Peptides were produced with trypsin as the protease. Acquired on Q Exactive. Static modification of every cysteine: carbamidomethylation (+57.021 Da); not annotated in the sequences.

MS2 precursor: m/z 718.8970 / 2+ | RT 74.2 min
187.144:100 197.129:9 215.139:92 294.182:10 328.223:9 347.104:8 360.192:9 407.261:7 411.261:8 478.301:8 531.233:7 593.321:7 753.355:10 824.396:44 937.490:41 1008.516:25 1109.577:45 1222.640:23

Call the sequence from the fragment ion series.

Precursor at m/z 718.8970 and 2+, hence neutral mass 1435.779 Da.

Starting from water plus a proton (19.018), the y series reads from the C-terminus:
y2 294.182: +275.164 = a gap (could be F + K, in either order)
y3 407.261: +113.079 = L/I
y4 478.301: +71.040 = A
y5 593.321: +115.020 = D
y6 753.355: +160.034 = C(+57.02)
y7 824.396: +71.041 = A
y8 937.490: +113.094 = L/I
y9 1008.516: +71.026 = A
y10 1109.577: +101.061 = T
Intact peptide (MH+) less the final y ion: 327.21 = a gap (residues unknown)

b series, read from the N-terminus, starting from a proton (1.007):
b2 215.139: +214.132 = a gap (could be L/I + T, in either order)
b3 328.223: +113.084 = L/I

The steps fix (214.132 Da)LTALACDAL(275.164 Da), where a mass stands for residues that they leave open. L = Leu or Ile.

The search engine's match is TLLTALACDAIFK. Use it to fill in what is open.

Gap 214.132 -> TL (214.132)
Gap 275.164 -> FK (275.163)
Peptide mass: 1435.774 Da (calculated).

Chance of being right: 0.99
Peak labels: 187.144: a2, 197.129: b2-H2O, 215.139: b2, 294.182: y2, 328.223: b3, 347.104: ACD internal, 407.261: y3, 411.261: b4-H2O, 478.301: y4, 593.321: y5, 753.355: y6, 824.396: y7, 937.490: y8, 1008.516: y9, 1109.577: y10, 1222.640: y11